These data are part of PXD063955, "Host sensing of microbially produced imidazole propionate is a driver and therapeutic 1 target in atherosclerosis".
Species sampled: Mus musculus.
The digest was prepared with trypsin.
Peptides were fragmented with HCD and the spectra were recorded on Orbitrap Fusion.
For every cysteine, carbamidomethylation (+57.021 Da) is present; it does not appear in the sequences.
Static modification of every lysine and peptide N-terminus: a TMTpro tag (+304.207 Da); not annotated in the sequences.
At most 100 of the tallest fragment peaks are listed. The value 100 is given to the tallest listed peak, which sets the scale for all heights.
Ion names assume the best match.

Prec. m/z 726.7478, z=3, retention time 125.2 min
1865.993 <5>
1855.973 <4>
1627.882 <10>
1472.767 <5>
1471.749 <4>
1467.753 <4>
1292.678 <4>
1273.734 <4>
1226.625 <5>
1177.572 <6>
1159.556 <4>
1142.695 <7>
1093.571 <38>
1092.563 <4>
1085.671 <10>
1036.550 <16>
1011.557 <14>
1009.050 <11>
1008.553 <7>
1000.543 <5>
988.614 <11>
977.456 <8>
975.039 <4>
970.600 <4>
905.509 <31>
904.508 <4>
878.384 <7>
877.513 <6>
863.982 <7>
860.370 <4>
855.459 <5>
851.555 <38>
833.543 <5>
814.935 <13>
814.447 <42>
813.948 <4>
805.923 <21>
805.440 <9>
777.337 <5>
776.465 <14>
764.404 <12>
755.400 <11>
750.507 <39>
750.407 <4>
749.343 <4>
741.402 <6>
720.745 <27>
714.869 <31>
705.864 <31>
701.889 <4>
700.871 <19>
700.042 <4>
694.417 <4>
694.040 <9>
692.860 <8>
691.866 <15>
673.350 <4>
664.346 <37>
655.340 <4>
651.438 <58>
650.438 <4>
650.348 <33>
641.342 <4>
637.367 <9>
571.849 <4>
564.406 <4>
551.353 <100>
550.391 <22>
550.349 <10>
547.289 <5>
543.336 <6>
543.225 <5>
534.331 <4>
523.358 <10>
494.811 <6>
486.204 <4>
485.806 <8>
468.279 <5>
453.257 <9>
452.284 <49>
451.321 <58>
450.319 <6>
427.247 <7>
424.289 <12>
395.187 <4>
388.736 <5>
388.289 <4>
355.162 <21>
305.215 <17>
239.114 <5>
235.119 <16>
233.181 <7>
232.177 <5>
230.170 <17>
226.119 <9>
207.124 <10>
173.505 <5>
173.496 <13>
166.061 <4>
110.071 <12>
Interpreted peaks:
110.07 → imm(H)
207.12 → internal PH-CO
226.12 → internal PQ
235.12 → internal PH
239.11 → internal HT
305.22 → cleaved tag
355.16 → internal PQE
424.29 → a1
451.32 → y1
452.28 → b1
485.81 → y6-H2O++
486.20 → internal PQEM
494.81 → y6++
523.36 → a2
534.33 → y7-H2O++
543.23 → internal PQEMG
543.34 → y7++
550.39 → y2
551.35 → b2
571.85 → y8++
637.37 → y9++
651.44 → y3
655.34 → b9-H2O++
664.35 → b9++
701.89 → y10++
705.86 → b10-H2O++
714.87 → b10++
720.75 → parent-H2O+++
750.51 → y4
755.40 → b11-H2O++
764.40 → b11++
776.47 → b4
805.44 → y12-H2O++
805.92 → b12-H2O++
814.45 → y12++
814.94 → b12++
833.54 → y5-H2O
851.56 → y5
855.46 → b13-H2O++
863.98 → y13++
877.51 → a5
905.51 → b5
970.60 → y6-H2O
988.61 → y6
1008.55 → a6
1036.55 → b6
1085.67 → y7
1093.57 → b7
1142.70 → y8
1273.73 → y9
1627.88 → y12
Assignment: FVPQEMGPHTVTVK
Confidence: very strong, 99%
PTMs: only the fixed ones
Molecular formula: C87[13C]14H162N20[15N]4O26S
Error: +2.4 ppm
Bond coverage: 12 of 13
Protein: Filamin-C (Flnc, Q8VHX6)
Species: Mus musculus
Precursor neutral mass: 2177.222 Da
Residues the ladder does not order: P3-Q4